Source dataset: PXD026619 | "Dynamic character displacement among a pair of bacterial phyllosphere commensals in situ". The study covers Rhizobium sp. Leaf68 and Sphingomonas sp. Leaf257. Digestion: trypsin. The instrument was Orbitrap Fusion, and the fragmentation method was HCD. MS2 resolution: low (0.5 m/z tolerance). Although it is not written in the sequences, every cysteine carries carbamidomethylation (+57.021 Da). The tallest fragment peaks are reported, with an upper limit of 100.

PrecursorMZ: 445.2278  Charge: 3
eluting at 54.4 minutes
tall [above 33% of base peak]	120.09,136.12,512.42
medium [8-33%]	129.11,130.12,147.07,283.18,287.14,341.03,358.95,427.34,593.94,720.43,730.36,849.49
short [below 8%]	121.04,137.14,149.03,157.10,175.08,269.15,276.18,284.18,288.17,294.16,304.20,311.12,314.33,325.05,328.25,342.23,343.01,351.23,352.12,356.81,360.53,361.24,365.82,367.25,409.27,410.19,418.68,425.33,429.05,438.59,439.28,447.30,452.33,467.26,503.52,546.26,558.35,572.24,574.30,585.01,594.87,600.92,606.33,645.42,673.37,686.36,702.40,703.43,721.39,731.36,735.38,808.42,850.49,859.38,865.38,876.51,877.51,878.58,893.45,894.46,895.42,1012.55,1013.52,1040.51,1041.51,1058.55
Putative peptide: FYFRPGNTGFK (99%)
Modifications: none; Chemical formula: C65H88N16O15; Monoisotopic mass: 1332.6615 Da; Precursor error: +0.0 ppm; Intensity explained: 57%; Stretches of unproven order: P5-N7
Assigned peaks: 120.09 imm F | 129.11 y1-H2O | 136.12 imm Y | 147.07 y1 | 283.18 a2 | 294.16 y2 | 311.12 b2 | 351.23 y3 | 360.53 y7++ | 452.33 y4 | 512.42 y9++ | 593.94 y10++ | 702.40 y7-H2O | 703.43 y7-H2O M+1 | 720.43 y7 | 721.39 y7 M+1 | 876.51 y8 | 1040.51 b9 | 1041.51 b9 M+1